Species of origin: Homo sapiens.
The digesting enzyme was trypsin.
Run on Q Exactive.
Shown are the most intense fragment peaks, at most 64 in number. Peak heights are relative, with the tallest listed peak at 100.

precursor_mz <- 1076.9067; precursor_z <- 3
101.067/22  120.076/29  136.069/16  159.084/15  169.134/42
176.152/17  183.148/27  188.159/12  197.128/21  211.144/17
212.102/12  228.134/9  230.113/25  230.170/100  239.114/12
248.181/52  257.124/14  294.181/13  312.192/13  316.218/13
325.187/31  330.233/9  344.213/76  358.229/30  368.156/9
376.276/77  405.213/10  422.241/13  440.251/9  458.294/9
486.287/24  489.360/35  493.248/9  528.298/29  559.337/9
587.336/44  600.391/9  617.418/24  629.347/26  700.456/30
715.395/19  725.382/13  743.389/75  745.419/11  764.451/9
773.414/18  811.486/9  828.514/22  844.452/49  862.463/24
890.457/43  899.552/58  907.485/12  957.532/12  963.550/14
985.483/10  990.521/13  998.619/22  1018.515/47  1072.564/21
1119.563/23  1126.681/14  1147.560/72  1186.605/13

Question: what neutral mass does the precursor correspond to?
Computed: 3227.698 Da. Method: (m/z − 1.00728) × 3.

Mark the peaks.
230.170 cleaved tag
294.181 int PLT-H2O
312.192 int PLT
316.218 a1
325.187 int PVQ
344.213 b1
376.276 y1
422.241 int PVQP
440.251 int QPLT
489.360 y2
528.298 b3
600.391 y3-NH3
617.418 y3
629.347 b4
700.456 y4-CH4SO
715.395 a5
725.382 b5-H2O
743.389 b5
764.451 y4
828.514 y5-CH4SO
862.463 a6
890.457 b6
899.552 y6-CH4SO
963.550 y6
990.521 a7
998.619 y7-CH4SO
1018.515 b7
1119.563 a8
1126.681 y8-CH4SO
1147.560 b8

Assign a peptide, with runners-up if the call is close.
[+229.1629]-NPSTNFQEPVQPLTQQQVAQM[+15.9949]QLK[+229.1629] (almost certain)

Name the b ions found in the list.
b1, b3, b4, b5, b6, b7 and b8.

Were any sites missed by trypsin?
Missed cleavages: none.

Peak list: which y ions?
y1, y2, y3, y4 and y6.

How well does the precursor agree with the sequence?
Using the theoretical m/z of 1076.9078, one obtains an error of -1.0 ppm.